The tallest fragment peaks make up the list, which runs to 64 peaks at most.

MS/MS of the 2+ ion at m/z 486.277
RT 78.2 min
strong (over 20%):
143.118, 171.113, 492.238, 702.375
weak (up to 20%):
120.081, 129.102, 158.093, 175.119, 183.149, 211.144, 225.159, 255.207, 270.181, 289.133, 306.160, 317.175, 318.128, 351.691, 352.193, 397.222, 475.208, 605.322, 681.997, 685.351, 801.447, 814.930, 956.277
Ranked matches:
- GLVPLWMR: confident, 99%
Molecular formula: C46H74N12O9S
Calculated monoisotopic mass: 970.5422 Da
Explained intensity: 88%
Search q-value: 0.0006
Stretches of unproven order: G1-L2
Fragment matches:
143.118	a(2)
158.093	y(1)-NH3
171.113	b(2)
175.119	y(1)
183.149	int. PL-CO
211.144	int. PL
270.181	b(3)
289.133	y(2)-NH3
306.160	y(2)
318.128	int. WM
351.691	y(5)++
397.222	int. PLW
475.208	y(3)-NH3
492.238	y(3)
605.322	y(4)
685.351	y(5)-NH3
702.375	y(5)
801.447	y(6)

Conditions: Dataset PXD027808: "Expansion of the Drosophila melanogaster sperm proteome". Sample species: Drosophila melanogaster. Sperm in LDS buffer with reducing agent, 1D SDS-PAGE, in-gel trypsin digestion; nano C18 EASY-spray column, 120 min acetonitrile gradient; Q Exactive, data-dependent Top 20 MS/MS. Sample conditions: strain: w1118; material: sperm from seminal vesicles; time: 7 days old; medium: cornmeal medium. Peptides were produced with trypsin as the protease. Note that the instrument was Q Exactive.